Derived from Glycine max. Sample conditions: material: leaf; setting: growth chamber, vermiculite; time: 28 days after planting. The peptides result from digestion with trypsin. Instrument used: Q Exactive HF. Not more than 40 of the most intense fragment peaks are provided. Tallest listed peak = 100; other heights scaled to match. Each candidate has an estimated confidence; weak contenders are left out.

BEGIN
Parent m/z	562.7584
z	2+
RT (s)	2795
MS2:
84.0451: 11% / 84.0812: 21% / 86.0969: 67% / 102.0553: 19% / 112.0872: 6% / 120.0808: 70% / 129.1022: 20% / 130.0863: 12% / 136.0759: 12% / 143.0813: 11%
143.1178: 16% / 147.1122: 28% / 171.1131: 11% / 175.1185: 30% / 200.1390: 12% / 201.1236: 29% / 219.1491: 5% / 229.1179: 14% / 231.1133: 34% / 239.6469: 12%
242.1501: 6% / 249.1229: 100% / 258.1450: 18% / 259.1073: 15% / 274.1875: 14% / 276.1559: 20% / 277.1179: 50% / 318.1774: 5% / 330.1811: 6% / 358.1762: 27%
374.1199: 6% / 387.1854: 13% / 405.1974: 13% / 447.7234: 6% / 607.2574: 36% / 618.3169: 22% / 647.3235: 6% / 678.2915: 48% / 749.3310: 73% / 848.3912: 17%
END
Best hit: EFVAASDEEK
Est. probability: 99%
Close rivals: none close
Modifications: none
Monoisotopic mass: 1123.5033 Da
Precursor error: -1.0 ppm
Share of listed intensity explained: 70%
Bond coverage: 7 of 9
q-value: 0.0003
Observed mass: 1123.502 Da
Residues the ladder does not order: E1-F2, S6-D7
Annotation: a2 = 249.1229 | y7 = 749.3310 | imm. F = 120.0808 | b2 = 277.1179 | y6 = 678.2915 | y5 = 607.2574 | y1 = 147.1122 | b3-H2O = 358.1762 | imm. K-NH3 = 84.0812 | y1-H2O = 129.1022 | y2 = 276.1559 | a1 = 102.0553 | y2-H2O = 258.1450 | y8 = 848.3912 | internal VA-CO = 143.1178 | b2-H2O = 259.1073 | y3 = 405.1974 | y3-H2O = 387.1854 | y1-NH3 = 130.0863 | imm. E-H2O = 84.0451 | internal VA = 171.1131 | internal AA = 143.0813 | internal DEE = 374.1199 | internal VAA = 242.1501